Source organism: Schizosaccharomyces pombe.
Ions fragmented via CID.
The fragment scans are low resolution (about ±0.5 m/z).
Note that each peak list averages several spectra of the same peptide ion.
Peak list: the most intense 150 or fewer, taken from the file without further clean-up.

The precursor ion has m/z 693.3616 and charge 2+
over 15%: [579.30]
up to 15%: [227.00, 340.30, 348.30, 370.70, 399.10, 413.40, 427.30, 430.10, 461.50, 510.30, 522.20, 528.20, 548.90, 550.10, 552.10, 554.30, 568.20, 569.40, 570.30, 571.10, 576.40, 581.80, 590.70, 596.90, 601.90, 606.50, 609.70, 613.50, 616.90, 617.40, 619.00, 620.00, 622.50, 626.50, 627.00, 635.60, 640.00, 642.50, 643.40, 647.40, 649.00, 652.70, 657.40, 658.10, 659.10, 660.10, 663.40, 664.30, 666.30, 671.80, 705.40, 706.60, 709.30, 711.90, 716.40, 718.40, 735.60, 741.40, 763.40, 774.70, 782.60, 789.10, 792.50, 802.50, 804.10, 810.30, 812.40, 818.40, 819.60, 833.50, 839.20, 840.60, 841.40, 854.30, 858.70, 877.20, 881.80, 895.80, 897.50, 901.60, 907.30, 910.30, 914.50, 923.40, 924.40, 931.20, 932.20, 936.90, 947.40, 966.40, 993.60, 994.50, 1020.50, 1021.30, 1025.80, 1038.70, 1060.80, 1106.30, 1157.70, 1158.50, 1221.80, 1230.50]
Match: EVPELIEDLNSK
Conf.: 0.99
Formula: C60H100N14O23
Theoretical neutral mass: 1384.7086 Da
Share of listed intensity explained: 53%
Source protein: Putative ATP-dependent RNA helicase C550.03c (SPCC550.03c, O59801)
Position in protein: 102-113
Organism: Schizosaccharomyces pombe
Identified fragments: 348.30 (y(3)); 576.40 (y(5)); 705.40 (y(6)); 818.40 (y(7)); 1157.70 (y(10)); 579.30 (y(10)^2+); 810.30 (b(7)); 1038.70 (b(9)); 663.40 (b(6)-18); 427.30 (a(4)); 664.30 (b(6)-18 isotope); 706.60 (y(6) isotope); 819.60 (y(7) isotope); 1158.50 (y(10) isotope)